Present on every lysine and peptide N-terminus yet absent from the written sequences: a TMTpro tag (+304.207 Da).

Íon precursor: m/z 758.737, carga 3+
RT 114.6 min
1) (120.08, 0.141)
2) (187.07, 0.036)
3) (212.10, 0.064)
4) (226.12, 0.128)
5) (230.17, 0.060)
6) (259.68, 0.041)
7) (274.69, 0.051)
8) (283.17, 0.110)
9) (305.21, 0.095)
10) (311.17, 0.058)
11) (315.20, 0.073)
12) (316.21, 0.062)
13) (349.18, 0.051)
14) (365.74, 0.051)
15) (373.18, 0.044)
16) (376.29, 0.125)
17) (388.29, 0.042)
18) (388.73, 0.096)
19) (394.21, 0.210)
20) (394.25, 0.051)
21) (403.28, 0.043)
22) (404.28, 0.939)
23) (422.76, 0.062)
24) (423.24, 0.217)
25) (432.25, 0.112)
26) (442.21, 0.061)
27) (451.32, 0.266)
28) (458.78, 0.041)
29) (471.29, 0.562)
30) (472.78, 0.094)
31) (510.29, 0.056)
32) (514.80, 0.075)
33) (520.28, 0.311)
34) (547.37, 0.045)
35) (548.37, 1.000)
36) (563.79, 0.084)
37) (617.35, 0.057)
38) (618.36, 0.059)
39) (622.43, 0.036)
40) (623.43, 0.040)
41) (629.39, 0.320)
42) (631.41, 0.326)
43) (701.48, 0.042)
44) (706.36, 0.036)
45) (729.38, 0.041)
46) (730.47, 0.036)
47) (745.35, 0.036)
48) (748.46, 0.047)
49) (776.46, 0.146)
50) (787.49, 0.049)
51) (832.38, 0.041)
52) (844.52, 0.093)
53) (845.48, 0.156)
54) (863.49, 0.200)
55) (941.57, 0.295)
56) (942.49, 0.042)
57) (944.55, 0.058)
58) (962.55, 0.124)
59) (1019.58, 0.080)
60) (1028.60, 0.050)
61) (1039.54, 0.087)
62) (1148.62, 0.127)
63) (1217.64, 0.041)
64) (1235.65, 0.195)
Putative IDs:
* VPQFSVGESPGGVT[Phospho]PK (0.99)
Mods: phosphorylation on T14; Chemical formula: C87[13C]14H163N20[15N]4O32P; Monoisotopic mass: 2273.1954 Da; Share of listed intensity explained: 80%; Cleavages seen: 12 of 15; Precursor neutral mass: 2273.189 Da; Stretches of unproven order: P2-Q3, G11-V13
Fragment matches: y1 +K 451.32; y2 +P 548.37; y2++ 274.69; y3 +T[Phospho] 729.38; y6 +GGV 942.49; y7 +P 1039.54; y7++ 520.28; y8++ +S 563.79; b1 +V 404.28; b3 +PQ 629.39; b4 +F 776.46; b5 +S 863.49; b6 +V 962.55; b7 +G 1019.58; b8 +E 1148.62; b9 +S 1235.65; y3-H3PO4 631.41; y3-H3PO4++ 316.21; y4-H3PO4 730.47; y4-H3PO4++ 365.74; y5-H3PO4 787.49; y5-H3PO4++ 394.25; y6-H3PO4 844.52; y6-H3PO4++ 422.76; y7-H3PO4 941.57; y7-H3PO4++ 471.29; y8-H3PO4 1028.60; y8-H3PO4++ 514.80; b5-H2O 845.48; b6-H2O 944.55; b9-H2O 1217.64; a1 376.29; a4 748.46; int GE 187.07; int PGG 212.10; int PQ 226.12; int PGGV 311.17; int PQF 373.18; immonium F 120.08; intact tag 305.21

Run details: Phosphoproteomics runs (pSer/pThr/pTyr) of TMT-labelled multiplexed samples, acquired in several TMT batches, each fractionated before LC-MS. Experimental condition: fraction: 5. Enzyme: trypsin. Fragmented by HCD.